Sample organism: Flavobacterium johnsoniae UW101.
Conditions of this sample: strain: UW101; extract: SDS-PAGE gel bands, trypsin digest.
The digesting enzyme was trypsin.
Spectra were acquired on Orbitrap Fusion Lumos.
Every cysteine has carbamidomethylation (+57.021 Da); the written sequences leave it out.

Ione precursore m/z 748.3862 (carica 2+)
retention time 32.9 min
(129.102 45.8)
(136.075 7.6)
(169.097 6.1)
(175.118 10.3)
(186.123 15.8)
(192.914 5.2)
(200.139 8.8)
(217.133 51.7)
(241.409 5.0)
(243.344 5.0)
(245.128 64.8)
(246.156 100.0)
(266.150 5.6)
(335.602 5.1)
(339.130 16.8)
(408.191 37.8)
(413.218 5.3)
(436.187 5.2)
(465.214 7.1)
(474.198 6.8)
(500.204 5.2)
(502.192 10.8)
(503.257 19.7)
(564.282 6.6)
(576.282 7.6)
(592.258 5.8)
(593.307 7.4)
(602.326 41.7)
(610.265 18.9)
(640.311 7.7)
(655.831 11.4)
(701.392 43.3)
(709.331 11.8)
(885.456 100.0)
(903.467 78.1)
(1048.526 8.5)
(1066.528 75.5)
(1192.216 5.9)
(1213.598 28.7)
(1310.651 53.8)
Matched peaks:
- 175.118: y(1) +R
- 246.156: y(2) +A
- 503.257: y(5) +AAD
- 602.326: y(6) +V
- 701.392: y(7) +V
- 903.467: y(8) +W[+15.9949]
- 1066.528: y(9) +Y
- 1213.598: y(10) +F
- 1310.651: y(11) +P
- 655.831: y(11)^2+
- 186.123: b(2) +GK
- 593.307: b(5) +PFY
- 885.456: y(8)-H2O
- 1048.526: y(9)-H2O
- 169.097: b(2)-NH3
- 266.150: b(3)-NH3
- 413.218: b(4)-NH3
- 576.282: b(5)-NH3
- 217.133: PF-CO internal
- 245.128: PF internal
- 408.191: PFY internal
- 465.214: YW[+15.9949]V internal
- 564.282: YW[+15.9949]VV internal
- 610.265: PFYW[+15.9949] internal
- 709.331: PFYW[+15.9949]V internal
- 136.075: Imm-Y
Matches:
- GKPFYW[+15.9949]VVAADAR (good, 90%)
Backbone bonds with an ion: 9 of 12 | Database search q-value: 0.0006 | Protein's organism: Flavobacterium johnsoniae | Neutral mass: 1494.758 Da